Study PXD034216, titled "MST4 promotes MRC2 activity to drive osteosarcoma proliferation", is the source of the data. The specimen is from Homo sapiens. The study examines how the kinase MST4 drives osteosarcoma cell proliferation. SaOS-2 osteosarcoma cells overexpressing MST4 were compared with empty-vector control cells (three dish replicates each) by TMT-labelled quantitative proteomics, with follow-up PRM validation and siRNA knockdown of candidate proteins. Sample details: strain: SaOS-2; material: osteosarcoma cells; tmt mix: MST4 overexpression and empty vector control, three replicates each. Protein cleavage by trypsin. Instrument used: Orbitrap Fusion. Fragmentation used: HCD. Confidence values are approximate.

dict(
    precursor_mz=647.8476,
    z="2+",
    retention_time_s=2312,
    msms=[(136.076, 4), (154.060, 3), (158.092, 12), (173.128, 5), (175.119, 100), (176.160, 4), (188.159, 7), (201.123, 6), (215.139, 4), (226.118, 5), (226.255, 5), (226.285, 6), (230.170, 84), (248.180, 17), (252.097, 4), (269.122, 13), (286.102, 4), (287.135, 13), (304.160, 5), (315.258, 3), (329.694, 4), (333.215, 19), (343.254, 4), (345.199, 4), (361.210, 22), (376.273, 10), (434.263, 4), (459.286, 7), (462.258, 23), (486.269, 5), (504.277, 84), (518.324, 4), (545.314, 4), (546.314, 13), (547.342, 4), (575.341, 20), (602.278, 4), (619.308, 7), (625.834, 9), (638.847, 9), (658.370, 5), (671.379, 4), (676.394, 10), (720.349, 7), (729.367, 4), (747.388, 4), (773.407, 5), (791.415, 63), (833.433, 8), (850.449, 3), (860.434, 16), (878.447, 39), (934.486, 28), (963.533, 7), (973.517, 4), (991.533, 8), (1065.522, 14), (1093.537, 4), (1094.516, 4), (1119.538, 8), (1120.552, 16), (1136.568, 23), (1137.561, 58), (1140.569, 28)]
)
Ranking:
1) [TMT6plex]-MTLTDSIER - 99%
Formula: C51[13C]4H96N13[15N]O19S; Theoretical neutral mass: 1293.6801 Da; Precursor mass error: +0.4 ppm; Bonds covered: 8 of 8; Protein match: Interferon-related developmental regulator 1 (IFRD1, O00458); Precursor neutral mass: 1293.681 Da; Order taken from the database: none
Annotation: 175.119 is y1; 304.160 is y2; 504.277 is y4; 619.308 is y5; 720.349 is y6; 833.433 is y7; 934.486 is y8; 361.210 is b1; 462.258 is b2; 575.341 is b3; 676.394 is b4; 791.415 is b5; 878.447 is b6; 991.533 is b7; 158.092 is y1-NH3; 287.135 is y2-NH3; 486.269 is y4-H2O; 602.278 is y5-NH3; 773.407 is b5-H2O; 860.434 is b6-H2O; 973.517 is b7-H2O; 333.215 is a1; 434.263 is a2; 547.342 is a3; 850.449 is a6; 963.533 is a7; 638.847 is prec-H2O^2+; 173.128 is int SI-CO; 201.123 is int SI; 215.139 is int TL; 230.170 is cleaved tag